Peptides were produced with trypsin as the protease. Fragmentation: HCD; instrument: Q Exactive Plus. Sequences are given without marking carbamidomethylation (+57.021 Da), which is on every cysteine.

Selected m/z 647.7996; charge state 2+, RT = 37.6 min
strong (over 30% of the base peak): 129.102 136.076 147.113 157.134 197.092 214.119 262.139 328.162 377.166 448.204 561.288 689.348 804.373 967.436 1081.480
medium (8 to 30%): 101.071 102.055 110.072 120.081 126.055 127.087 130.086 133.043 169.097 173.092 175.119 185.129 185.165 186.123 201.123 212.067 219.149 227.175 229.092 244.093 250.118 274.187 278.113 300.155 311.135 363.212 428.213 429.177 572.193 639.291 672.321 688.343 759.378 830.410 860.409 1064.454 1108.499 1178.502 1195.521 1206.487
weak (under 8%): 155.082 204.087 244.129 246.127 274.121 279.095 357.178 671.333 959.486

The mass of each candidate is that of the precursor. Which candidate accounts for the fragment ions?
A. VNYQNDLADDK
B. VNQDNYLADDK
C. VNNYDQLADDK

Option: C; peptide: VNNYDQLADDK. Compare the matched b and y ions: 8 for A, 8 for B and 12 for C.

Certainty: very strong
Ion assignments:
101.071: Q immonium
129.102: y1-H2O
130.086: y1-NH3
136.076: Y immonium
147.113: y1
157.134: LA-CO internal
185.129: LA internal
186.123: a2
197.092: b2-NH3
214.119: b2
229.092: NN internal
244.093: DQ internal
244.129: y2-H2O
250.118: NY-CO internal
262.139: y2
278.113: NY internal
279.095: YD internal
300.155: LAD internal
311.135: b3-NH3
328.162: b3
357.178: DQL internal
377.166: y3
428.213: DQLA internal
448.204: y4
561.288: y5
639.291: p-NH3 2+
671.333: y6-H2O
672.321: y6-NH3
689.348: y6
804.373: y7
967.436: y8
1064.454: y9-NH3
1081.480: y9
1178.502: y10-NH3
1195.521: y10